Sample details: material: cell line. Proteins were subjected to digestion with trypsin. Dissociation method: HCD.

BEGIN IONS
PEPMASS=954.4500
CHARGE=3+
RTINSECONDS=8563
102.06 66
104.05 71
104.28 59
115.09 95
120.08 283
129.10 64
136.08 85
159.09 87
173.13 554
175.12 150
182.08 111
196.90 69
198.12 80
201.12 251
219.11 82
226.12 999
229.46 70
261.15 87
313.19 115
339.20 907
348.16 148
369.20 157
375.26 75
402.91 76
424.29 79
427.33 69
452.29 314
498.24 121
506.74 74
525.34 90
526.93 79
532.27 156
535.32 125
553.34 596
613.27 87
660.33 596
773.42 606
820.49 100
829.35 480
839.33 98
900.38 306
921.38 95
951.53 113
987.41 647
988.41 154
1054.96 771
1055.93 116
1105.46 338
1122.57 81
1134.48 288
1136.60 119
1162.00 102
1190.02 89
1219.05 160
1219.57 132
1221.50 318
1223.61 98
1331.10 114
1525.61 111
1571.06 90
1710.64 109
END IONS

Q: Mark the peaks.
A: y1 = 175.12, y3 = 369.20, y4 = 498.24, y5 = 613.27, y7 = 829.35, y8 = 900.38, y9 = 987.41, y10 = 1134.48, y11 = 1221.50, y17²⁺ = 921.38, y20²⁺ = 1054.96, y21²⁺ = 1105.46, y22²⁺ = 1162.00, y25²⁺ = 1331.10, b2 = 201.12, a2 = 173.13, internal PQ-CO = 198.12, internal PQ = 226.12, internal PQL = 339.20, internal PQLL = 452.29, internal PQLLT = 553.34, immonium E = 102.06, immonium M = 104.05, immonium F = 120.08

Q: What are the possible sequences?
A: TVPQLLTPGLMGESSESFSASEDEGHR [near certain]

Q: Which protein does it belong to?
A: Phosphatase and actin regulator 2 (PHACTR2, O75167), residues 410 to 436.

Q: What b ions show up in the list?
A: b2.

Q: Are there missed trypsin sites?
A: Missed sites: 0.